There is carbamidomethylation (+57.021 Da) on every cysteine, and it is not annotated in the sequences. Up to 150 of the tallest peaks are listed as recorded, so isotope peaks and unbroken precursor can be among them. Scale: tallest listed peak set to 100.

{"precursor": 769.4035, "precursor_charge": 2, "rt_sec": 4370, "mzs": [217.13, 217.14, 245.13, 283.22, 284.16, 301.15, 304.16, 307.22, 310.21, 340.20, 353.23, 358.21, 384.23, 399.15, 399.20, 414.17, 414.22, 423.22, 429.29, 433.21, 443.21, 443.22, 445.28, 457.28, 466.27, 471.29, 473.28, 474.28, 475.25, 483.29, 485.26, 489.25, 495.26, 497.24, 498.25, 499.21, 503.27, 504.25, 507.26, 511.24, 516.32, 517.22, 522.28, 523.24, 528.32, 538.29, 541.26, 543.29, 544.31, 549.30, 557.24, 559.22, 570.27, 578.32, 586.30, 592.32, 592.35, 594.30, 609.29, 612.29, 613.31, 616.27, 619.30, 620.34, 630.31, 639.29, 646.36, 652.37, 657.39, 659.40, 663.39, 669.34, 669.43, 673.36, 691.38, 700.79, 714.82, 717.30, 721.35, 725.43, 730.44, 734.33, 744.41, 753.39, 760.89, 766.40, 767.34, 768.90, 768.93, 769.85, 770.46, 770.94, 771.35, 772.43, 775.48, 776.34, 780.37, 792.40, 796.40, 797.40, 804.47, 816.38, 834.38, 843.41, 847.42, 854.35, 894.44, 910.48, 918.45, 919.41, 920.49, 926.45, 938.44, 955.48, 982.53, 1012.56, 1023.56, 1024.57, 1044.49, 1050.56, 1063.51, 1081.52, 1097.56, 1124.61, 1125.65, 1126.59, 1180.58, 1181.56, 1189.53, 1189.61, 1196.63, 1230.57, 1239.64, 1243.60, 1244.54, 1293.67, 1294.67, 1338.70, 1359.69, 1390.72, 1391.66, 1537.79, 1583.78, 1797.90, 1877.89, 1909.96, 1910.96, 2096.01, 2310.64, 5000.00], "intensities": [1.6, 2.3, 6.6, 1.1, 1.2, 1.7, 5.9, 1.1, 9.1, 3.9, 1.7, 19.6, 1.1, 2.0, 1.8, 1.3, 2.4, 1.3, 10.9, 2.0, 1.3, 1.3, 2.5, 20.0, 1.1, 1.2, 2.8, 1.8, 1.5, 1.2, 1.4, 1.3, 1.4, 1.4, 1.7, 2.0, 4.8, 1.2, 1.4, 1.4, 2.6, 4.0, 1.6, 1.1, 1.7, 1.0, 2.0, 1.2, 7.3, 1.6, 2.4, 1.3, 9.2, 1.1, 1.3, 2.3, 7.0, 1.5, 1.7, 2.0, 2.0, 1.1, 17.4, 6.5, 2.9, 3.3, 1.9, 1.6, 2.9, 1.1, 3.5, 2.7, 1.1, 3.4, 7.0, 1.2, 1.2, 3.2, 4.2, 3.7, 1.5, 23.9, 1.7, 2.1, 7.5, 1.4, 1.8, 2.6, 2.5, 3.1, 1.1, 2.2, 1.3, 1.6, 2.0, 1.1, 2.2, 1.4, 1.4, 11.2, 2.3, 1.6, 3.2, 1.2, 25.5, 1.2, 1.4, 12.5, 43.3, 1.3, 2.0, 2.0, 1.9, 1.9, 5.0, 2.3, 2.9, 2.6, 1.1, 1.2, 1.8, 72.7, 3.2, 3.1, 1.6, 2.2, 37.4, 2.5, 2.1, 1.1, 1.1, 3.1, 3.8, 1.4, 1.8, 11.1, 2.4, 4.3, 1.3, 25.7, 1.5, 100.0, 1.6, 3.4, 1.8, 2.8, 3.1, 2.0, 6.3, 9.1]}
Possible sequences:
  FPIVYAIDSVEER (confidence 0.99)
PTMs: none; Molecular formula: C71H108N16O22; Calculated mass: 1536.7824 Da; Intensity explained: 65%; Bonds covered: 10 of 12; Order not fixed by the main ion series: S9-V10, E12-R13
Annotation: 217.14: a2, 245.13: b2, 304.16: y2, 310.21: internal-PIV, 340.20: b3-H2O, 358.21: b3, 429.29: a4, 433.21: y3, 457.28: b4, 473.28: internal-PIVY, 474.28: internal-PIVY isotope, 541.26: y9++, 544.31: internal-PIVYA, 592.35: a5, 619.30: y5, 620.34: b5, 657.39: internal-PIVYAI, 663.39: a6, 691.38: b6, 717.30: y6-NH3, 734.33: y6, 760.89: precursor-NH3++, 804.47: b7, 847.42: y7, 918.45: y8, 1063.51: y9-H2O, 1081.52: y9, 1180.58: y10, 1293.67: y11, 1294.67: y11 isotope, 1390.72: y12, 1537.79: precursor

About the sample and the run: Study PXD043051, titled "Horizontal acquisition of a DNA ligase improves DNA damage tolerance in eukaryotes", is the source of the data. Sampled organism(s): Adineta vaga. enzyme=trypsin. Data were collected on timsTOF Pro.